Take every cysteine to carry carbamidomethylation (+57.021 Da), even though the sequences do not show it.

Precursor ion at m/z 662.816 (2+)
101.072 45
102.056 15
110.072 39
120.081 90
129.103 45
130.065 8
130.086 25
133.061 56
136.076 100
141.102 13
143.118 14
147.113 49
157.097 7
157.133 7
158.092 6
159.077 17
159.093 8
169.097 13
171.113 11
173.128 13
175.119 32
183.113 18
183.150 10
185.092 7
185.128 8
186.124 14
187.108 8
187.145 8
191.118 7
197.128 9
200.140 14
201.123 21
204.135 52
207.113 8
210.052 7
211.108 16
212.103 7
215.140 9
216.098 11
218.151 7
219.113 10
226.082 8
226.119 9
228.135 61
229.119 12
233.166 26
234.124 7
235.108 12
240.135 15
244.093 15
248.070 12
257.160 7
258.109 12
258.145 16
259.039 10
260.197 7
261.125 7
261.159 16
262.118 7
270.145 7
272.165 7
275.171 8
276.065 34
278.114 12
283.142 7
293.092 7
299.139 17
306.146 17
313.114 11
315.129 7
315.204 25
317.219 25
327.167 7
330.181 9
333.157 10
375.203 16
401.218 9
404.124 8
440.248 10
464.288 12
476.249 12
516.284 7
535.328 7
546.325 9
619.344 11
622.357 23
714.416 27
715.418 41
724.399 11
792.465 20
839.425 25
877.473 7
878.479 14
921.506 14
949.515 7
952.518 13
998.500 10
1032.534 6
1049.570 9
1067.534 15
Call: DCQEGISAFIGK (0.99)
Calculated mass: 1323.6129 Da | Matched intensity: 34% | Bonds covered: 9 of 11 | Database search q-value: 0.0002 | Protein match: Enoyl-CoA hydratase domain-containing protein 3, mitochondrial (ech-2, D1MN80) | Protein positions: 268-279 | Protein's organism: Caenorhabditis elegans | Observed mass: 1323.617 Da
Annotated peaks: Imm-Q at 101.072; Imm-E at 102.056; Imm-F at 120.081; y1-H2O at 129.103; y1-NH3 at 130.086; y1 at 147.113; y2-H2O at 186.124; y2-NH3 at 187.108; y2 at 204.135; internal GIS-H2O at 240.135; a2 at 248.070; internal GIS at 258.145; b2 at 276.065; internal SAF at 306.146; internal QEG at 315.129; y3 at 317.219; b3 at 404.124; y4 at 464.288; y10-H2O^2+ at 516.284; y5 at 535.328; y6 at 622.357; y8 at 792.465; y9 at 921.506; y10-NH3 at 1032.534; y10 at 1049.570

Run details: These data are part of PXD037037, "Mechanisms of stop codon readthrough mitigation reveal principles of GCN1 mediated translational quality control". Species in the dataset: Caenorhabditis elegans and Homo sapiens. Enzymatic digestion was performed using trypsin. Data were collected with HCD fragmentation on Q Exactive HF.